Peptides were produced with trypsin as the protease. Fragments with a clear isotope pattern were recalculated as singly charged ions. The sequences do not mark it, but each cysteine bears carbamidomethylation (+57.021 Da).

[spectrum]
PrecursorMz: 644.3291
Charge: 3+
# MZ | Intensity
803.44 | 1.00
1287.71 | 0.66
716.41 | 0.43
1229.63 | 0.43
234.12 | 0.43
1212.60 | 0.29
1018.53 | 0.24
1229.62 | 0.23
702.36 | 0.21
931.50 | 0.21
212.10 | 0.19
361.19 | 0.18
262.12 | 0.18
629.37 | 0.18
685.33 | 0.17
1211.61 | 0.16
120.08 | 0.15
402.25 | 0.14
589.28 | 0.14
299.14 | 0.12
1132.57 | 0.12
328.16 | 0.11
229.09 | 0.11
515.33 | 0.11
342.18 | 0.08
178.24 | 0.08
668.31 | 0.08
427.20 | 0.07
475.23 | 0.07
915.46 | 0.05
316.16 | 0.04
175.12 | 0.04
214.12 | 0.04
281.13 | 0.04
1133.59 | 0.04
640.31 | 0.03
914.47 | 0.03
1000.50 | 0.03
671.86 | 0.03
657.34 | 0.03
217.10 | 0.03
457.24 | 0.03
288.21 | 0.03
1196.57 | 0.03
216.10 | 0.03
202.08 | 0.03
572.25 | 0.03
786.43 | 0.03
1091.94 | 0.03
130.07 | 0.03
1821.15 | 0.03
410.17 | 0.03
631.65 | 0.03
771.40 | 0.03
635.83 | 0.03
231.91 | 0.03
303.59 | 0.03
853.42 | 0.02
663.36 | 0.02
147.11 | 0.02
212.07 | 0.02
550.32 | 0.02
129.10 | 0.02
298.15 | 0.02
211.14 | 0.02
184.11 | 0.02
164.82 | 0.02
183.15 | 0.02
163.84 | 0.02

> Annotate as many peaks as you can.
175.12	y1
288.21	y2
402.25	y3
515.33	y4
629.37	y5
716.41	y6
803.44	y7
931.50	y8
1018.53	y9
1132.57	y10
1229.63	y11
671.86	y12(2+)
262.12	b2
361.19	b3
475.23	b4
589.28	b5
702.36	b6
1000.50	b9
914.47	y8-NH3
1211.61	y11-H2O
1212.60	y11-NH3
572.25	b5-NH3
685.33	b6-NH3
234.12	a2
183.15	internal LP-CO
184.11	internal PN-CO
202.08	internal NS
211.14	internal LP
212.10	internal PN
214.12	internal VN
216.10	internal SQ
229.09	internal NN
281.13	internal PNS-H2O
299.14	internal PNS
328.16	internal VNN
342.18	internal NNL
120.08	imm. F

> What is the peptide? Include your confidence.
NFVNNLPNSQSSNINLR (confidence 99%)

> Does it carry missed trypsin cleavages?
None were missed.